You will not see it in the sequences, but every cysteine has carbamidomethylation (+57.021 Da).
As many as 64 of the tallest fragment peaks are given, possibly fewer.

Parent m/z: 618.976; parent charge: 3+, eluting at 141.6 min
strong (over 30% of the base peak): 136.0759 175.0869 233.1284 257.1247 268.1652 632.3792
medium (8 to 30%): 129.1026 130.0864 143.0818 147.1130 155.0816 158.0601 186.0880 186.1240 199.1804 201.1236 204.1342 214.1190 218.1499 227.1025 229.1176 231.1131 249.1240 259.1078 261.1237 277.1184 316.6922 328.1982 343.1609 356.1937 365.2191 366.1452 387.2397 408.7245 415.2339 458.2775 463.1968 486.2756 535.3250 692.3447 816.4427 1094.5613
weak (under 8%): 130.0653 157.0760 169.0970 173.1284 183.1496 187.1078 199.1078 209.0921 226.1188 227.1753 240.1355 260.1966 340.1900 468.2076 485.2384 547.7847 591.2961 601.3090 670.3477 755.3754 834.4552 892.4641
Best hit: AANVEFEPYW[+15.9949]PGLFAK
Confidence in the match: very likely, 90%
Alternatives: n/a
Modifications: oxidation on W10
Chemical formula: C90H123N19O24
Calculated monoisotopic mass: 1853.8988 Da
Bonds covered: 11 of 15
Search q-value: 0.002
Species: Caenorhabditis elegans
Measured neutral mass: 1853.906 Da
Stretches of unproven order: F6-E7, P8-Y9, G12-L13
Identified fragments: 147.11 is y1; 218.15 is y2; 365.22 is y3; 535.33 is y5; 268.17 is y5^2; 632.38 is y6; 316.69 is y6^2; 834.46 is y7; 1094.56 is y9; 547.78 is y9^2; 143.08 is b2; 257.12 is b3; 356.19 is b4; 485.24 is b5; 129.10 is y1-H2O; 130.09 is y1-NH3; 201.12 is y2-NH3; 468.21 is b5-NH3; 328.20 is a4; 343.16 is int NVE; 415.23 is int PGLF; 463.20 is int PYW[+15.9949]; 486.28 is int PGLFA; 136.08 is Imm-Y

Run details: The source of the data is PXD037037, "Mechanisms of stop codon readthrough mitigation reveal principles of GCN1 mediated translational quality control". Species listed for the study: Caenorhabditis elegans and Homo sapiens. Digestion of the proteins employed trypsin. Setup: Q Exactive HF, HCD.